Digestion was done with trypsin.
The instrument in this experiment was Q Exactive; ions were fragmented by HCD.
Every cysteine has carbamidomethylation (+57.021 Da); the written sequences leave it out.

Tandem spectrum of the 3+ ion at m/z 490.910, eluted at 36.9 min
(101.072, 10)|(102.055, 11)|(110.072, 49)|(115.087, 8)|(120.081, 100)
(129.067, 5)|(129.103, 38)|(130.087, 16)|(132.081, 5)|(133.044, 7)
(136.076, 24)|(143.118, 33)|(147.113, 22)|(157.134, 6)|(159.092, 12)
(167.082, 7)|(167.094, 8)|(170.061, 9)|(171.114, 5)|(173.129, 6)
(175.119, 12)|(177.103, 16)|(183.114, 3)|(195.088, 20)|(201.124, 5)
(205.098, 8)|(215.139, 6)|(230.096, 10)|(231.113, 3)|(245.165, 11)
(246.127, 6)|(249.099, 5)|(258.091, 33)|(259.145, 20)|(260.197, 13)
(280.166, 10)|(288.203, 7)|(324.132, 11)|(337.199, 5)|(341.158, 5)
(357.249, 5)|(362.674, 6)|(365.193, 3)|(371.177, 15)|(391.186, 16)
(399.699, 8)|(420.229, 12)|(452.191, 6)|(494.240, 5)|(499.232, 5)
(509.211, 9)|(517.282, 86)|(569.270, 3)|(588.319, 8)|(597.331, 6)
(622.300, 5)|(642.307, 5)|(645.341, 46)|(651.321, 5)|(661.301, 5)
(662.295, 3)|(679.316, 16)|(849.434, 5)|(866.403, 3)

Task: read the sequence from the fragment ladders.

At charge 3+, a precursor m/z of 490.910 gives a neutral mass of 1469.708 Da.

y series, reading in from the C-terminus, initial value water plus a proton (19.018):
y1 147.113: +128.095 = K
y2 260.197: +113.084 = L/I
y3 420.229: +160.032 = C(+57.02)
y4 517.282: +97.053 = P
y5 588.319: +71.037 = A
y6 645.341: +57.022 = G
y8 849.434: +204.093 = a gap that could be F + G
From the last y ion to the intact peptide (MH+): 621.28 = a stretch of undetermined residues

In the b series, reading runs from the N-terminus and begins at a proton (1.007):
b2 171.114: +170.107 = a gap that could be A + V, or G + L/I
b4 365.193: +194.079 = a gap that could be G + H
b5 494.240: +129.047 = E
b6 622.300: +128.060 = Q
b7 679.316: +57.016 = G

Given the precursor mass, the b ion at 679.316 and the y ion at 645.341 break bonds that are 147.07 apart: F

Together the steps give [170.107 Da][194.079 Da]EQGFGAPCLK, with each open stretch written as its mass. Read L as L or I.

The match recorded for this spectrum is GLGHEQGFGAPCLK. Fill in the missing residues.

- GL: calculated 170.106, observed 170.107
- GH: calculated 194.080, observed 194.079
Whole peptide: calculated 1469.709 Da, measured 1469.708.

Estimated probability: 99%
Marked peaks: 147.113: y1, 260.197: y2, 420.229: y3, 517.282: y4, 259.145: y4++, 588.319: y5, 645.341: y6, 849.434: y8, 171.114: b2, 365.193: b4, 494.240: b5, 622.300: b6, 679.316: b7, 129.103: y1-H2O, 130.087: y1-NH3, 661.301: b7-H2O, 662.295: b7-NH3, 143.118: a2, 337.199: a4, 651.321: a7, 129.067: internal GA, 167.094: internal GH-CO, 177.103: internal GF-CO, 195.088: internal GH, 205.098: internal GF, 230.096: internal PC-CO, 258.091: internal PC, 324.132: internal GHE, 371.177: internal PCL, 452.191: internal GHEQ, 101.072: immonium Q, 102.055: immonium E, 110.072: immonium H, 120.081: immonium F, 133.044: immonium C(cam)